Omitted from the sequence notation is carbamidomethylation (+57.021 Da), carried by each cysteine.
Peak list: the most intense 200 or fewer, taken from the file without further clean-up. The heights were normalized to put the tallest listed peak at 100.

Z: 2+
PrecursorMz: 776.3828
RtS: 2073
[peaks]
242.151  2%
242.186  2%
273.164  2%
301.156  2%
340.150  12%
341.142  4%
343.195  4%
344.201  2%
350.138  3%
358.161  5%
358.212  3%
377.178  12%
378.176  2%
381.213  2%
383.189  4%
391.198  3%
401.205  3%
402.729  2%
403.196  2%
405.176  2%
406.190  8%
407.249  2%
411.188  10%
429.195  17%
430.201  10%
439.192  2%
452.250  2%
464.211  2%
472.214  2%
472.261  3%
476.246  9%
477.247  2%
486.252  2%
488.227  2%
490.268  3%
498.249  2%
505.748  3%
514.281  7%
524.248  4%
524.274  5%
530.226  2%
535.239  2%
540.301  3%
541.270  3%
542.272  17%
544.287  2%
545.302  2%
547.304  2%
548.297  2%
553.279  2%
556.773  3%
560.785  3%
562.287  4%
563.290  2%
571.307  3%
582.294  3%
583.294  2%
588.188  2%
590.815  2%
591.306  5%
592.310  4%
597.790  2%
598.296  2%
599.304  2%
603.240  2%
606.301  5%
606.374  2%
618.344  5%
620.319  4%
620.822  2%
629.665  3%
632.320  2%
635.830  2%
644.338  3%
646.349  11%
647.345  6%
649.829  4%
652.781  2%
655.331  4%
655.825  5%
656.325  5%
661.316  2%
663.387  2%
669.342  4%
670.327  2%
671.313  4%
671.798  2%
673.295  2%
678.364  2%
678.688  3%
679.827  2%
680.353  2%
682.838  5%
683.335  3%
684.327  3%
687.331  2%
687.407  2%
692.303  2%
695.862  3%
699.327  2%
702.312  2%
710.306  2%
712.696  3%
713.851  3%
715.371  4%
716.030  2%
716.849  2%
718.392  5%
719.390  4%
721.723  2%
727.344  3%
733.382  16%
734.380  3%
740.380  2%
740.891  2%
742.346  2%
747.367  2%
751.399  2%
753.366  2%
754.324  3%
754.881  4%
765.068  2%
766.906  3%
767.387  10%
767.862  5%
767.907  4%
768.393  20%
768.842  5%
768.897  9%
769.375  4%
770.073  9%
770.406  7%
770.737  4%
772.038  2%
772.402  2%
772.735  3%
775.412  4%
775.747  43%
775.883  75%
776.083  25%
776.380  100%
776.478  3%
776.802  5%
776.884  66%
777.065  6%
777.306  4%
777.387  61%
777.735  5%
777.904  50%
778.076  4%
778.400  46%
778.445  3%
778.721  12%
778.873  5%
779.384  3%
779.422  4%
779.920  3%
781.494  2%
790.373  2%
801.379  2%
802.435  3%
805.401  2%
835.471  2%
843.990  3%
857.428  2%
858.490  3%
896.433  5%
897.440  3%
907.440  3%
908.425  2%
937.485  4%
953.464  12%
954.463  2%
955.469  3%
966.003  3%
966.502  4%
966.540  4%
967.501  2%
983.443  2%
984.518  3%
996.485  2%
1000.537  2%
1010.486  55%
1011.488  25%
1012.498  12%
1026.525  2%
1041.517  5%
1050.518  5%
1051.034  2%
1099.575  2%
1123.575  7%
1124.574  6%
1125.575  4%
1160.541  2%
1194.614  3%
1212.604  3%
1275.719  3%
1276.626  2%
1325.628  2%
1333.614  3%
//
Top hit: EIDALGGYSGIVSDR
ID confidence: confident
Also possible: n/a
Modifications: none; Chemical formula: C66H106N18O25; Calculated monoisotopic mass: 1550.7577 Da; Share of listed intensity explained: 42%; Backbone bonds with an ion: 10 of 14; Protein: tRNA uridine 5-carboxymethylaminomethyl modification enzyme MnmG (mnmG, A0AAC9CYW8); Protein positions: 61-75; Stretches of unproven order: E1-I2, G10-I11, S13-R15
Peaks accounted for:
  776.38 precursor++
  776.88 precursor++ 13C
  777.39 precursor++ 13C2
  1010.49 y10
  1011.49 y10 13C
  542.27 b5
  429.20 b4
  733.38 y7
  340.15 b3-H2O
  377.18 y3
  1012.50 y10 13C2
  953.46 y9
  646.35 y6
  411.19 b4-H2O
  767.39 precursor-H2O++
  430.20 b4 13C
  476.25 y4
  1123.58 y11
  1124.57 y11 13C
  358.16 b3
  524.27 b5-H2O
  767.86 precursor-NH3++
  896.43 y8
  715.37 y7-H2O
  655.33 y13++
  562.29 y11++
  1125.58 y11 13C2
  734.38 y7 13C
  1194.61 y12
  391.20 int(LGGY)
  571.31 a6
  401.21 a4
  897.44 y8 13C
  505.75 y10++
  599.30 b6
  954.46 y9 13C
  801.38 b8-H2O
  553.28 y11-H2O++
  477.25 y4 13C
  242.15 int(ALG)

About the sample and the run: The sample was sourced from Flavobacterium sp. F52. Conditions of this sample: material: whole cells; medium: minimal A medium with glucose. Proteolysis: trypsin. The mass spectrometer was Orbitrap Fusion.